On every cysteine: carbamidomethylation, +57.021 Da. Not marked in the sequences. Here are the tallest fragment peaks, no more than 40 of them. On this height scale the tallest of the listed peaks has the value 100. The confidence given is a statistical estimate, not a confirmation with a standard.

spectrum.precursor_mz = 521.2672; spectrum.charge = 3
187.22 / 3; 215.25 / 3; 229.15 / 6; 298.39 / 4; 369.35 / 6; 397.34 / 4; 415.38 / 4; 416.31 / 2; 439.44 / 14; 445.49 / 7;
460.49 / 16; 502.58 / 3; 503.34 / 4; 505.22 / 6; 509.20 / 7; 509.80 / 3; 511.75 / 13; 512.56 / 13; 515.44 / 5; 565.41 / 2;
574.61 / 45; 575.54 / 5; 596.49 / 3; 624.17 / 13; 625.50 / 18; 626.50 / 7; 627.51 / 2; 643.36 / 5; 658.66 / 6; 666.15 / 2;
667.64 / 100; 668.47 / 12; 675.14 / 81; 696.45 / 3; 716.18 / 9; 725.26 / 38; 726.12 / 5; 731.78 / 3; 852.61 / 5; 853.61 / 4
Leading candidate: IDSVLDWHHGNLR 99%
Modified residues: none | Formula: C69H104N22O20 | Calculated mass: 1560.7797 Da | Precursor error: +0.0 ppm | Share of listed intensity explained: 49% | Backbone bonds with an ion: 6 of 12 | Residues the ladder does not order: L5-D6, W7-H8, H9-R13
Matched peaks: 596.49 (y5+); 460.49 (y7++); 574.61 (y9++); 624.17 (y10++); 667.64 (y11++); 725.26 (y12++); 229.15 (b2+); 643.36 (b6+); 439.44 (y11-H2O+++)

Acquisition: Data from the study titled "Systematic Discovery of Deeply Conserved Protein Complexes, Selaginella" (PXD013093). Source organism: Selaginella moellendorffii. Sample details: run type: fraction series; material: green tissue; extract: native protein extract, size exclusion chromatography; fraction: SEC fraction 30. For digestion, trypsin was used. Measurements were performed with Orbitrap Fusion Lumos as the instrument. MS2 resolution: low (0.5 m/z tolerance).